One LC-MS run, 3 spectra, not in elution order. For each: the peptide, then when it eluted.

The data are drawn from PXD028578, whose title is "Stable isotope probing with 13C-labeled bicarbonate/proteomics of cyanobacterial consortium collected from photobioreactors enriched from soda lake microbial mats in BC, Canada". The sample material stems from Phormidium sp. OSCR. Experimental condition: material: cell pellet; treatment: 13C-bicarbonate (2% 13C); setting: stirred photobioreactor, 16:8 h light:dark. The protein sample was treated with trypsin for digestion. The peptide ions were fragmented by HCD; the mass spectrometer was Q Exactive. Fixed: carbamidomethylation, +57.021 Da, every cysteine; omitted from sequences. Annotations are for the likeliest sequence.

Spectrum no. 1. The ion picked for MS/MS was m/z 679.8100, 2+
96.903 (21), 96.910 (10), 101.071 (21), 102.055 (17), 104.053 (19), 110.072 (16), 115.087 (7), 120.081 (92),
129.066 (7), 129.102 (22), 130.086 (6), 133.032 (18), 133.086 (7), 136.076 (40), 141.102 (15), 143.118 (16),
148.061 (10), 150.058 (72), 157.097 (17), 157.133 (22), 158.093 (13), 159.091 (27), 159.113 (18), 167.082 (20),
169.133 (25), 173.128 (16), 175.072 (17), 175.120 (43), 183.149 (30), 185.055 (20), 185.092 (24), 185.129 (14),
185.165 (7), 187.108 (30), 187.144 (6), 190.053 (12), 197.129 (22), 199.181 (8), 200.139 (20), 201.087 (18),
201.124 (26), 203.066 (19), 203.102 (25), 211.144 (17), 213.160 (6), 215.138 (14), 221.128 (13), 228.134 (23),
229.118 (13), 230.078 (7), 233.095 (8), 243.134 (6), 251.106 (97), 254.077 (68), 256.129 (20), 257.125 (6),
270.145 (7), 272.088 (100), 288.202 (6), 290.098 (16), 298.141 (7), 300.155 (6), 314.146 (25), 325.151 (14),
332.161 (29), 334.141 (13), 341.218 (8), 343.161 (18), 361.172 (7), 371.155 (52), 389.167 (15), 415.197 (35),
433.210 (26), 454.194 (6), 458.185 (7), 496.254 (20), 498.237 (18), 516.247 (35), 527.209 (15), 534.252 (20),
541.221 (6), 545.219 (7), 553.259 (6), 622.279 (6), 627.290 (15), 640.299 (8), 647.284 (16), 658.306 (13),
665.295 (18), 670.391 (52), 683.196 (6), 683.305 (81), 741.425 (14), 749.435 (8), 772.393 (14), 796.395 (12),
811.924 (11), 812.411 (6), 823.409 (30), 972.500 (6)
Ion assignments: 150.058 = y1, 251.106 = y2, 683.305 = y6, 796.395 = y7, 203.066 = b2, 290.098 = b3, 389.167 = b4, 233.095 = y2-H2O, 334.141 = y3-H2O, 665.295 = y6-H2O, 185.055 = b2-H2O, 272.088 = b3-H2O, 371.155 = b4-H2O, 458.185 = b5-H2O, 545.219 = b6-H2O, 658.306 = b7-H2O, 175.072 = a2, 361.172 = a4, 332.161 = PSF internal, 433.210 = PSFT internal, 534.252 = PSFTT internal, 104.053 = imm M, 120.081 = imm F
Shortlist: {"DSSVSSLPSFTTM": 0.99}
Elution time: 196.5 minutes

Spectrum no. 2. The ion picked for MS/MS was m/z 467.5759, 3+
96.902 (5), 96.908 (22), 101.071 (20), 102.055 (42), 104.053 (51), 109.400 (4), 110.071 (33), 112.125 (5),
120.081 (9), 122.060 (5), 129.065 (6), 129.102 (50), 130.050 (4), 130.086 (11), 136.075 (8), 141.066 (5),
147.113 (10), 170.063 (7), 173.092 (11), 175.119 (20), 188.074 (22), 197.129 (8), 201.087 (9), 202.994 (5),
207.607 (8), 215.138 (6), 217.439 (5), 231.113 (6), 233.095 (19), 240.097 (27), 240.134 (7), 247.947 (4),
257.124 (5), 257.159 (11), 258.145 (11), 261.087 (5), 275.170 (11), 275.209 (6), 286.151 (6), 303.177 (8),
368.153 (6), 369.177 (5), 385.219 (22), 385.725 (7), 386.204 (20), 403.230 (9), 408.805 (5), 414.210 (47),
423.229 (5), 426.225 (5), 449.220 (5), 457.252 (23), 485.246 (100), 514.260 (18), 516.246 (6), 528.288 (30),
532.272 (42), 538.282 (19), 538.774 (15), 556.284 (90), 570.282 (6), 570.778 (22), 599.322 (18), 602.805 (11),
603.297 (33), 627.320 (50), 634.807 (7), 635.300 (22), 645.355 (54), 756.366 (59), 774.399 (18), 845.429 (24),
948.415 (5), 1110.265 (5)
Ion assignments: 147.113 = y1, 275.170 = y2, 403.230 = y3, 532.272 = y4, 645.355 = y5, 774.399 = y6, 845.429 = y7, 286.151 = b2, 414.210 = b3, 207.607 = b3++, 485.246 = b4, 556.284 = b5, 627.320 = b6, 756.366 = b7, 129.102 = y1-H2O, 130.086 = y1-NH3, 257.159 = y2-H2O, 258.145 = y2-NH3, 385.219 = y3-H2O, 386.204 = y3-NH3, 514.260 = y4-H2O, 426.225 = b8-H2O++, 457.252 = a4, 528.288 = a5, 599.322 = a6, 173.092 = AE-CO internal, 201.087 = AE internal, 257.124 = QQ internal, 101.071 = imm Q, 102.055 = imm E
Shortlist: {"REQAAAEIEQQK": 0.99}
Elution time: 39.7 minutes

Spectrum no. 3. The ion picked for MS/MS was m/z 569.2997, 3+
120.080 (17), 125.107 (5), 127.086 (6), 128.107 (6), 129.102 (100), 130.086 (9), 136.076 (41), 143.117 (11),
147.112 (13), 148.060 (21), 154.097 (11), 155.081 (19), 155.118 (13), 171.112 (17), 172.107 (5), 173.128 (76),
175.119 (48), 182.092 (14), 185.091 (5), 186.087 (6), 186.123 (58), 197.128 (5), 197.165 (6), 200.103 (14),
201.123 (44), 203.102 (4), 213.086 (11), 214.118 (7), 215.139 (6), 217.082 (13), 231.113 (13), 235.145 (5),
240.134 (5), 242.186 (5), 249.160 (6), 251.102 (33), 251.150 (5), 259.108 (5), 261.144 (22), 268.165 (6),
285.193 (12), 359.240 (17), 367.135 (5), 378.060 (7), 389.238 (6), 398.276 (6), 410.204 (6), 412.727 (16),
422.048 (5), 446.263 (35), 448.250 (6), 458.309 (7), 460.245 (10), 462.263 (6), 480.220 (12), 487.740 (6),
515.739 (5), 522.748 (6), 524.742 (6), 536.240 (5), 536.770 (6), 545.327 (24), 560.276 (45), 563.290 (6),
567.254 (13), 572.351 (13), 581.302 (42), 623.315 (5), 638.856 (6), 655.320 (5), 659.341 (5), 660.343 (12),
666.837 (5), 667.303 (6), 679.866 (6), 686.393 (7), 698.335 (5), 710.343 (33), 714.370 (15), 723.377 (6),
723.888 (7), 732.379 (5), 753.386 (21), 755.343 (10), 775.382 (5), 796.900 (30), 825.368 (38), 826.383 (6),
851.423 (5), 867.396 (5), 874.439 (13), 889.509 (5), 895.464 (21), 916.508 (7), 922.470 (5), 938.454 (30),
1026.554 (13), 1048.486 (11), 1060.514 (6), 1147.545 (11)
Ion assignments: 148.060 = y1, 261.144 = y2, 389.238 = y3, 446.263 = y4, 545.327 = y5, 889.509 = y9, 1026.554 = y10, 638.856 = y12++, 753.386 = y15++, 796.900 = y16++, 201.123 = b2, 567.254 = b6, 723.377 = b15++, 240.134 = b3-H2O, 522.748 = b11-H2O++, 714.370 = b15-H2O++, 173.128 = a2, 563.290 = p-H2O+++, 285.193 = VGK internal, 367.135 = GGDH internal, 398.276 = VGKL internal
Shortlist: {"LSGGDHLHSGTVVGKLE": 0.99}
Elution time: 74.2 minutes